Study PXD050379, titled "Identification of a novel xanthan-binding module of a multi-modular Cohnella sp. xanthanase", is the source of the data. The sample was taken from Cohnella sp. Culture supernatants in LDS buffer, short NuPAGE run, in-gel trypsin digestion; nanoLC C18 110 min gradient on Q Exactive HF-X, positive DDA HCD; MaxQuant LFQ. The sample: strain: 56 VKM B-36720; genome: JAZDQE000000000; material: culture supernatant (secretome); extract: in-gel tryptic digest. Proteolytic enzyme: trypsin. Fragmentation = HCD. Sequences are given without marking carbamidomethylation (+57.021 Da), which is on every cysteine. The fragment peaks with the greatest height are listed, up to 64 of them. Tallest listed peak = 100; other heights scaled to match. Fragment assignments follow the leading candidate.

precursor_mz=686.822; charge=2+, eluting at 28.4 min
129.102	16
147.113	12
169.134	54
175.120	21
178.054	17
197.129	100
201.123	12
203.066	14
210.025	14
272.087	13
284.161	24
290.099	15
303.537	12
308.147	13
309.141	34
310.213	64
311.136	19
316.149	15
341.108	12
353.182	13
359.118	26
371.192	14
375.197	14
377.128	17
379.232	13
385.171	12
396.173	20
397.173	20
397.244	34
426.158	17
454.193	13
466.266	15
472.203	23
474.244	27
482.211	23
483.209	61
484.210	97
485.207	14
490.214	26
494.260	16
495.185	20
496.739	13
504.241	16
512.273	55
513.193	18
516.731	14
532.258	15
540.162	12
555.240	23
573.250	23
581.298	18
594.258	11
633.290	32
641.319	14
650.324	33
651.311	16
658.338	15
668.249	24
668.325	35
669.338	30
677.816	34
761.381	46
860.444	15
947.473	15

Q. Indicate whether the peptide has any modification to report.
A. Yes - cyclisation to pyroglutamate on the N-terminus.

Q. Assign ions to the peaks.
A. y1 = 175.120, b3 = 311.136, y3 = 375.197, b4 = 426.158, y8++ = 474.244, b5-H2O = 495.185, y4 = 504.241, b5 = 513.193, b6-H2O = 594.258, y5 = 633.290, precursor-H2O++ = 677.816, y6 = 761.381, y7 = 860.444, y8 = 947.473

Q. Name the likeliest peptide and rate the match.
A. (pyro)-QAQDSVKEEAER - 99%

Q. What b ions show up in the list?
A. b3, b4 and b5.

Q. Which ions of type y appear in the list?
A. y1, y3, y4, y5, y6, y7 and y8.

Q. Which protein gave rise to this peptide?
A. Small ribosomal subunit protein uS2 (rpsB, A0A3D9KJ66, Cohnella phaseoli), residues 75 to 86 (not unique: other genes encoding it, 1).